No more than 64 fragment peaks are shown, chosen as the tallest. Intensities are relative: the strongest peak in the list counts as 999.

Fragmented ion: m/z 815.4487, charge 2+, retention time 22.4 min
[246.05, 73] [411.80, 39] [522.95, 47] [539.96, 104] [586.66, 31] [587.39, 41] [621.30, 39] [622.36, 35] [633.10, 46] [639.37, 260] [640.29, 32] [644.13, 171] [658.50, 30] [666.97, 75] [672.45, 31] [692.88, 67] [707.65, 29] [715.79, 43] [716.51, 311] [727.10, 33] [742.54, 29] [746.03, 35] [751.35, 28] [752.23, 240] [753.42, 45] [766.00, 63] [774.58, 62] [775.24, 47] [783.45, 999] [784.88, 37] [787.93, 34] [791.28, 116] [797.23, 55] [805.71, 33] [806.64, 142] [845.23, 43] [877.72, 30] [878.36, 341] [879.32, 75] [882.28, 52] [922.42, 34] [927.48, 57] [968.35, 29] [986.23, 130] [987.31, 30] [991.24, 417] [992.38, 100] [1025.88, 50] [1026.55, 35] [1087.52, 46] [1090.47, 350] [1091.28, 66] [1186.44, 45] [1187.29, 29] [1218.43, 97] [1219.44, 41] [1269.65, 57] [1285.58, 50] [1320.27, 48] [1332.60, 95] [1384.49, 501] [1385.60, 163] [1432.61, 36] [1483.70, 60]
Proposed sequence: VVVNKVLSM[Oxidation]GPEDVK [0.99]
PTMs: oxidation on M9 | Formula: C71H124N18O23S | Share of listed intensity explained: 61% | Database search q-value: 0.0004 | From protein: PTS system mannose-specific EIIAB component (C8U37_10881, A0A2T5IL11) | Species: Trichococcus patagoniensis | Order not fixed by the main ion series: G10-E12
Assigned peaks:
246.05 y2
539.96 b5
621.30 b6-18
639.37 b6
640.29 b6 13C
644.13 y6
716.51 y13(2+)
752.23 b7
753.42 b7 13C
766.00 y14(2+)
791.28 y7
878.36 y8
879.32 y8 13C
968.35 b9-18
986.23 b9
987.31 b9 13C
991.24 y9
992.38 y9 13C
1026.55 b10-17
1090.47 y10
1091.28 y10 13C
1218.43 y11
1219.44 y11 13C
1269.65 b12
1332.60 y12
1384.49 b13
1385.60 b13 13C
1483.70 b14

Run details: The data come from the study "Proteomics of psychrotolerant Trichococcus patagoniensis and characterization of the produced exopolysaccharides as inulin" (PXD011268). Sample source (organism): Trichococcus patagoniensis. The sample: strain: DSM 18806T; material: cells; treatment: growth at 30 °C; extract: French press lysate, in-gel tryptic digest; fraction: gel slice c. Cleaved with trypsin. The instrument in this experiment was LTQ Orbitrap; ions were fragmented by CID. Fragment masses are of low resolution, good to about 0.5 m/z.